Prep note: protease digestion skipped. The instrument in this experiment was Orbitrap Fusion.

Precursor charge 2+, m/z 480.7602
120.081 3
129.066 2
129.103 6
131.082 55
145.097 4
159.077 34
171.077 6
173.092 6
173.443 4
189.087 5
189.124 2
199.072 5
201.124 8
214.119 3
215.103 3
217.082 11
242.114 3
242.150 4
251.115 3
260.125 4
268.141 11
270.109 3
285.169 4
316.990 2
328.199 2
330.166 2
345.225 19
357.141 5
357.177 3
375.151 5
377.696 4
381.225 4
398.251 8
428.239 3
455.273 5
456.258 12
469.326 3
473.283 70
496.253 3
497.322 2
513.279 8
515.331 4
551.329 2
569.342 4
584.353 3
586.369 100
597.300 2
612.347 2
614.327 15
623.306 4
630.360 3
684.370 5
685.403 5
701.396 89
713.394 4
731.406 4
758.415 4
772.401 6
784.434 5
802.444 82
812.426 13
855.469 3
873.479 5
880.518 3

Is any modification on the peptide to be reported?
Nope.

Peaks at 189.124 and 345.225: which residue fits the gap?
gap=156.101; residue=arginine (R); residue mass=156.101

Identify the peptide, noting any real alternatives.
{"SATDIQRVA": "99%"}

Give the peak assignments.
y2 +VA (189.12) | y3 +R (345.23) | y4 +Q (473.28) | y5 +I (586.37) | y6 +D (701.40) | y7 +T (802.44) | y8 +A (873.48) | b2 +SA (159.08) | b3 +T (260.13) | b4 +D (375.15) | b7 +IQR (772.40) | y3-NH3 (328.20) | y4-H2O (455.27) | y4-NH3 (456.26) | y5-NH3 (569.34) | y6-NH3 (684.37) | y7-H2O (784.43) | y8-H2O (855.47) | y8-H2O++ (428.24) | b3-H2O (242.11) | b4-H2O (357.14) | b7-H2O++ (377.70) | a2 (131.08) | internal AT-CO (145.10) | internal AT (173.09) | internal TD-CO (189.09) | internal TD-H2O (199.07) | internal TD (217.08) | internal IQ (242.15) | internal QR (285.17) | internal TDI (330.17) | internal DIQ (357.18) | internal IQR (398.25) | internal IQRV (497.32) | internal DIQR (513.28)

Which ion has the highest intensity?
The ion observed at m/z 586.369 is y5. It represents the last 5 residues (IQRVA), charge 1+.

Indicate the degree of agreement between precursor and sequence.
Using the theoretical m/z of 480.7591, one obtains an error of +2.3 ppm.

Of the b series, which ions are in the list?
b2, b3, b4 and b7.